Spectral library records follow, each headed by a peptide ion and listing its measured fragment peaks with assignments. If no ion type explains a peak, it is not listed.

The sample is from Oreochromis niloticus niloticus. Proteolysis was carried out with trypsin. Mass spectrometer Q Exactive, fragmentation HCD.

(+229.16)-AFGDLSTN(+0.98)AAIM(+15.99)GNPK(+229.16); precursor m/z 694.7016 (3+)
120.081 / 7.24 [F immonium]
159.076 / 12.39 [N(+0.98)A-CO internal]
187.071 / 7.15 [N(+0.98)A internal]
205.064 / 11.73 [M(+15.99)G internal]
230.170 / 93.21 [cleaved tag]
237.167 / 7.11 [y2^2]
301.207 / 11.30 [b1]
319.107 / 7.85 [M(+15.99)GN internal]
376.275 / 45.09 [y1]
473.328 / 100.00 [y2]
620.324 / 58.40 [b4]
644.393 / 28.37 [y4]
727.429 / 20.12 [y5-CH4SO]
733.408 / 26.73 [b5]
791.428 / 9.41 [y5]
802.433 / 9.33 [b6-H2O]
820.439 / 15.75 [b6]
1036.513 / 15.69 [b8]
1107.550 / 11.13 [b9]
1178.588 / 11.81 [b10]
Probability: 0.98

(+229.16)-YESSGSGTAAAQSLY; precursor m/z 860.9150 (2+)
101.071 / 46.41 [Q immonium]
136.076 / 29.12 [Y immonium]
182.082 / 38.84 [y1]
230.170 / 89.16 [cleaved tag]
269.125 / 55.18 [AQS-H2O internal]
287.136 / 22.89 [AQS internal]
522.277 / 35.66 [b2]
609.310 / 27.67 [b3]
696.341 / 29.62 [b4]
753.364 / 38.17 [b5]
840.396 / 34.42 [b6]
897.416 / 40.32 [b7]
980.453 / 34.48 [b8-H2O]
998.465 / 57.21 [b8]
1069.501 / 93.71 [b9]
1140.539 / 100.00 [b10]
1211.577 / 51.75 [b11]
Probability: 0.99

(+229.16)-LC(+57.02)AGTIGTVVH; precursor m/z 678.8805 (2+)
110.072 / 59.05 [H immonium]
156.077 / 100.00 [y1]
159.077 / 2.39 [GT internal]
230.171 / 44.94 [cleaved tag]
237.135 / 6.67 [y2-H2O]
255.146 / 19.43 [y2]
343.255 / 5.43 [b1]
503.286 / 3.37 [b2]
574.325 / 2.97 [b3]
631.345 / 5.74 [b4]
714.382 / 3.97 [b5-H2O]
732.393 / 19.05 [b5]
845.478 / 8.64 [b6]
902.498 / 9.11 [b7]
975.551 / 4.49 [a8]
985.534 / 7.59 [b8-H2O]
1003.546 / 15.79 [b8]
1074.616 / 2.34 [a9]
1084.608 / 5.37 [b9-H2O]
1102.615 / 9.35 [b9]
1201.683 / 5.38 [b10]
Probability: 0.99

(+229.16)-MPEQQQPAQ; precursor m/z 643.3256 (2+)
101.072 / 44.02 [Q immonium]
141.103 / 35.81 [PA-CO internal]
147.077 / 100.00 [y1]
169.098 / 37.17 [PA internal]
201.088 / 8.60 [y2-NH3]
218.114 / 48.24 [y2]
227.103 / 5.78 [PE internal]
230.171 / 44.08 [cleaved tag]
257.125 / 7.80 [QQ internal]
297.157 / 6.94 [y3-H2O]
315.167 / 69.83 [y3]
333.216 / 14.11 [a1]
355.162 / 9.59 [PEQ internal]
361.212 / 57.14 [b1]
483.221 / 7.16 [PEQQ internal]
559.313 / 7.29 [a3]
587.308 / 35.81 [b3]
611.280 / 6.45 [PEQQQ internal]
687.373 / 7.67 [a4]
715.367 / 35.00 [b4]
815.431 / 9.60 [a5]
843.426 / 34.60 [b5]
943.489 / 16.24 [a6]
971.483 / 25.27 [b6]
Probability: 0.99

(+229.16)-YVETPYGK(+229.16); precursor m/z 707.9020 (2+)
136.076 / 6.37 [Y immonium]
230.170 / 100.00 [cleaved tag]
365.238 / 16.76 [a1]
376.275 / 13.28 [y1]
393.233 / 41.95 [b1]
433.297 / 15.66 [y2]
464.307 / 6.98 [a2]
492.302 / 20.44 [b2]
593.349 / 5.38 [a3]
596.360 / 6.47 [y3]
621.344 / 29.68 [b3]
693.413 / 49.18 [y4]
698.895 / 4.97 [precursor-H2O^2]
722.392 / 19.39 [b4]
794.461 / 17.79 [y5]
905.490 / 2.51 [y6-H2O]
923.502 / 10.45 [y6]
982.507 / 2.69 [b6]
1022.570 / 11.05 [y7]
Probability: 0.99